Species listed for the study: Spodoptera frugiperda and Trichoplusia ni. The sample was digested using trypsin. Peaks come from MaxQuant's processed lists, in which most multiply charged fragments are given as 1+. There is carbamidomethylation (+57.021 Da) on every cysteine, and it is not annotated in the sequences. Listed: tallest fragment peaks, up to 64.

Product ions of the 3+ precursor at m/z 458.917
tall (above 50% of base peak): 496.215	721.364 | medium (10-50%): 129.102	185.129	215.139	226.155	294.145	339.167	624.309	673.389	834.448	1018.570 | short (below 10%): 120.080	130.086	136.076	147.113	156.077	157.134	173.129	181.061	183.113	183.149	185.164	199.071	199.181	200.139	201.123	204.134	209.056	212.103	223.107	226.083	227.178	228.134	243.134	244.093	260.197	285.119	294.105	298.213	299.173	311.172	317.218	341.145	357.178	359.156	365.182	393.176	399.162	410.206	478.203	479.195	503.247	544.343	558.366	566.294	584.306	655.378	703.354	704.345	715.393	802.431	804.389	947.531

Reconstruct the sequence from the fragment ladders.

Given a precursor m/z of 458.917 and a charge of 3+, the neutral mass equals 1373.729 Da.

y series, C-terminal residue first, counted from water plus a proton (19.018):
y1 156.077: +137.059 = H
y2 285.119: +129.042 = E
y3 399.162: +114.043 = N
y4 496.215: +97.053 = P
y5 624.309: +128.094 = K
y6 721.364: +97.055 = P
y7 834.448: +113.084 = L/I
y8 947.531: +113.083 = L/I
y9 1018.570: +71.039 = A
Subtract the last y ion from the whole peptide (MH+): 356.17 = an unread stretch

For the b series, read from the N-terminus and start from a proton (1.007):
b2 244.093: +243.086 = a gap (could be D + Q, or E + N, or G + W, in either order)
b3 357.178: +113.085 = L/I

Combined: <243.086>LALLPKPNEH. These steps give only the mass of each gap. Each L may be isoleucine.

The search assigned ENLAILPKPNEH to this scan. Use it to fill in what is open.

243.086 Da is EN, whose residues add up to 243.086.
The whole peptide comes to 1373.730 Da, against 1373.729 measured.

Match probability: 99%
Peak identities: 156.077 (y(1)); 285.119 (y(2)); 399.162 (y(3)); 496.215 (y(4)); 624.309 (y(5)); 721.364 (y(6)); 834.448 (y(7)); 947.531 (y(8)); 1018.570 (y(9)); 244.093 (b(2)); 357.178 (b(3)); 478.203 (y(4)-H2O); 703.354 (y(6)-H2O); 226.083 (b(2)-H2O); 339.167 (b(3)-H2O); 410.206 (b(4)-H2O); 157.134 (internal LA-CO); 185.129 (internal LA); 199.181 (internal IL-CO); 200.139 (internal NL-CO); 212.103 (internal PN); 226.155 (internal PK); 227.178 (internal IL); 228.134 (internal NL); 298.213 (internal LAI); 299.173 (internal NLA); 341.145 (internal PNE); 566.294 (internal PKPNE)